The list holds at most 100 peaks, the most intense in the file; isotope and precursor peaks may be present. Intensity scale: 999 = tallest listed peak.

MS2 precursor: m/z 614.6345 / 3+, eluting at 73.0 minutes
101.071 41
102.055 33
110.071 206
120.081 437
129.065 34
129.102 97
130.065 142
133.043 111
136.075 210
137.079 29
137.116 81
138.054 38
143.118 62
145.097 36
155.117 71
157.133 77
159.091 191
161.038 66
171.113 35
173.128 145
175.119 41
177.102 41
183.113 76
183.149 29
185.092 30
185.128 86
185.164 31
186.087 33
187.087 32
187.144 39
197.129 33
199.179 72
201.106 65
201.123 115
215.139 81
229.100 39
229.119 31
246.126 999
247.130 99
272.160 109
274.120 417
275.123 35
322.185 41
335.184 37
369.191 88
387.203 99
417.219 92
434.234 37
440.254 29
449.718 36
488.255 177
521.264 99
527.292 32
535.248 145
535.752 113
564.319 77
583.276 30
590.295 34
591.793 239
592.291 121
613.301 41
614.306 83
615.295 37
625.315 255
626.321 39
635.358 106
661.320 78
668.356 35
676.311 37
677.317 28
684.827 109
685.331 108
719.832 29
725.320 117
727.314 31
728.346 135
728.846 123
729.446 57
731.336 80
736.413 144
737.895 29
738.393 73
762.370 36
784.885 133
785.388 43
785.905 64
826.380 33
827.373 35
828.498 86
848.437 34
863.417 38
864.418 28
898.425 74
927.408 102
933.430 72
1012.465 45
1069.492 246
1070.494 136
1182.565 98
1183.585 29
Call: C[Carbamidomethyl]ILSWLGNC[Carbamidomethyl]LHANAGR, secure, 99%
Bond coverage: 12 of 15; Source protein: Ubiquitin conjugation factor E4 A (UBE4A, Q14139); Location: 398-413; Order not fixed by the main ion series: C1-I2, N13-G15
Annotation: 101.071 internal AG-28 | 110.071 immonium H | 129.065 internal AG | 133.043 a1 | 143.118 internal LG-28 | 159.091 immonium W | 171.113 internal LG | 173.128 internal LS-28 | 175.119 y1 | 183.113 internal LS-18 | 186.087 internal AN | 201.123 internal LS | 246.126 a2 | 247.130 a2 13C | 274.120 b2 | 275.123 b2 13C | 322.185 internal LHA | 369.191 b3-18 | 387.203 b3 | 417.219 y4 | 449.718 y8^2 | 488.255 y5 | 535.248 y10^2 | 535.752 y10^2 13C | 583.276 y11-17^2 | 591.793 y11^2 | 592.291 y11^2 13C | 625.315 y6 | 626.321 y6 13C | 676.311 y12-17^2 | 684.827 y12^2 | 685.331 y12^2 13C | 719.832 y13-17^2 | 728.346 y13^2 | 728.846 y13^2 13C | 738.393 y7 | 784.885 y14^2 | 785.388 y14^2 13C | 898.425 y8 | 1012.465 y9 | 1069.492 y10 | 1070.494 y10 13C | 1182.565 y11

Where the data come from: The sample derives from Homo sapiens. Sample details: extract: diGly (K-epsilon-GG) ubiquitin remnant enrichment; method: triplex SILAC (light/medium/heavy), basic reversed-phase fractionation, Q Exactive; silac mix: light lenalidomide 1 uM, medium lenalidomide 0.1 uM, heavy DMSO; fraction: 4. Ions fragmented via HCD.